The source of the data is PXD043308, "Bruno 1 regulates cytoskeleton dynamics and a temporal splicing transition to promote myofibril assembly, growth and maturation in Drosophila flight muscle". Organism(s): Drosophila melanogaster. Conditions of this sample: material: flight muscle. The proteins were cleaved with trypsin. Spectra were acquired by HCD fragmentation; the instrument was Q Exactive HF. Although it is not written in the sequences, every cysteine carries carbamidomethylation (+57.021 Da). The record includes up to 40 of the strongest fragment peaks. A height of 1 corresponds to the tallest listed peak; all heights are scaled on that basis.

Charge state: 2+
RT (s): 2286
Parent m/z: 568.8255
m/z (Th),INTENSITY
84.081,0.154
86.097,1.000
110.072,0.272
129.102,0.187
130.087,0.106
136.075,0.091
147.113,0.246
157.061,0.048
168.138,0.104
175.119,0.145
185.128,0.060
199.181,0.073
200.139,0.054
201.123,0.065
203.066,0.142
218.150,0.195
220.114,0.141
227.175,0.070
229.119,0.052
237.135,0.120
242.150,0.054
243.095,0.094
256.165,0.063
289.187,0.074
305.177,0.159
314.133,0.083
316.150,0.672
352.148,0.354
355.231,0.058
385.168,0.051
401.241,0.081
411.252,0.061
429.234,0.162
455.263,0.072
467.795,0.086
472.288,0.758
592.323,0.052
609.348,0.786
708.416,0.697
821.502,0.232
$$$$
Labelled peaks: {"86.097": "imm L/I", "609.348": "y(5)", "472.288": "y(4)", "708.416": "y(6)", "316.150": "b(3)", "110.072": "imm H", "821.502": "y(7)", "429.234": "b(4)", "305.177": "y(5)(2+)", "175.119": "y(1)", "203.066": "b(2)", "237.135": "internal-VH", "467.795": "y(8)(2+)", "401.241": "a(4)", "199.181": "internal-LI-CO", "455.263": "y(4)-NH3", "227.175": "internal-LI", "201.123": "internal-VT", "411.252": "y(7)(2+)", "229.119": "internal-DL", "592.323": "y(5)-NH3"}
Sequences that fit:
1. SDLIVHPVTR (near certain)
Molecular formula: C50H85N15O15
Matched intensity: 72%
Cleavages seen: 6 of 9
Observed mass: 1135.636 Da
Order not fixed by the main ion series: S1-D2, P7-T9